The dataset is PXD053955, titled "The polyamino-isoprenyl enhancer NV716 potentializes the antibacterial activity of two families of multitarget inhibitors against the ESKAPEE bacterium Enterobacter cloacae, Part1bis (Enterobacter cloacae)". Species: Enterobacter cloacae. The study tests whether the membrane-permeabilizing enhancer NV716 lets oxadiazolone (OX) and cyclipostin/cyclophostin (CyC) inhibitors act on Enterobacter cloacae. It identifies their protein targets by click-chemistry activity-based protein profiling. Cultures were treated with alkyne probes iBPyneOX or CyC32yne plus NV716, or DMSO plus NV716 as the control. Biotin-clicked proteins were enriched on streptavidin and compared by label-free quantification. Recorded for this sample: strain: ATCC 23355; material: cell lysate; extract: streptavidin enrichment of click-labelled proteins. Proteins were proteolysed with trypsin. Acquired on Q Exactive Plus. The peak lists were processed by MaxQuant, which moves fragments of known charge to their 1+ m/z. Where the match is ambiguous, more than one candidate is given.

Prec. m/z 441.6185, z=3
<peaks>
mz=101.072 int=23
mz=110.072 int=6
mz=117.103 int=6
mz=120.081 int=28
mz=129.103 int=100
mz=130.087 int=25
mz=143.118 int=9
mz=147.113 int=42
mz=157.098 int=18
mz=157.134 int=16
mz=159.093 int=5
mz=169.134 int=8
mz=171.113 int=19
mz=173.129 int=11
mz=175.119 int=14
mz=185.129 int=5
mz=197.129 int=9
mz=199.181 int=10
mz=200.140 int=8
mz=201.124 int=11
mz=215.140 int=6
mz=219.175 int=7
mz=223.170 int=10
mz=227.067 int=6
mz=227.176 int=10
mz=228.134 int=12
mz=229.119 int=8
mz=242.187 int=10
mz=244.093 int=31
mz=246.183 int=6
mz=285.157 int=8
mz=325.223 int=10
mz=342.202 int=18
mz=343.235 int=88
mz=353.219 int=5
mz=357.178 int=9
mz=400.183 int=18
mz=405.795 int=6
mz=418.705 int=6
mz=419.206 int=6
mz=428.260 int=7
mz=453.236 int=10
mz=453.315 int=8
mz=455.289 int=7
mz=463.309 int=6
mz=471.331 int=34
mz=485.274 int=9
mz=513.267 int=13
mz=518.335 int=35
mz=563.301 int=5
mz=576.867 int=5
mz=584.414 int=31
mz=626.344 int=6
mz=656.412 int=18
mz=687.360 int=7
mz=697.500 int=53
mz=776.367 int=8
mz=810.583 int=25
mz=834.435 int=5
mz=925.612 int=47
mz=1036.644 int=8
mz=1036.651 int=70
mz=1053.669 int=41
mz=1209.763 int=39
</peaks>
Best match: LGVQDILLKPVK, probability 50%; or IGVQDILLKPVK, probability 50%
Identified fragments (best match): immonium Q 101.07, y1-H2O 129.10, y1-NH3 130.09, a2 143.12, y1 147.11, internal GV 157.10, internal PV-CO 169.13, b2 171.11, internal PV 197.13, internal IL-CO 199.18, internal VQ-CO 200.14, internal DI-CO 201.12, internal IL 227.18, internal VQ 228.13, internal DI 229.12, a3 242.19, internal QD 244.09, y2 246.18, internal GVQ 285.16, y3-H2O 325.22, internal DIL 342.20, y3 343.24, internal QDI 357.18, internal GVQD 400.18, y7^2+ 405.80, internal DILL 455.29, y8^2+ 463.31, y4 471.33, a5 485.27, b5 513.27, y9-H2O^2+ 518.34, y10^2+ 576.87, y5 584.41, y6 697.50, y7 810.58, y8 925.61, y9-NH3 1036.64, y9 1053.67, y11 1209.76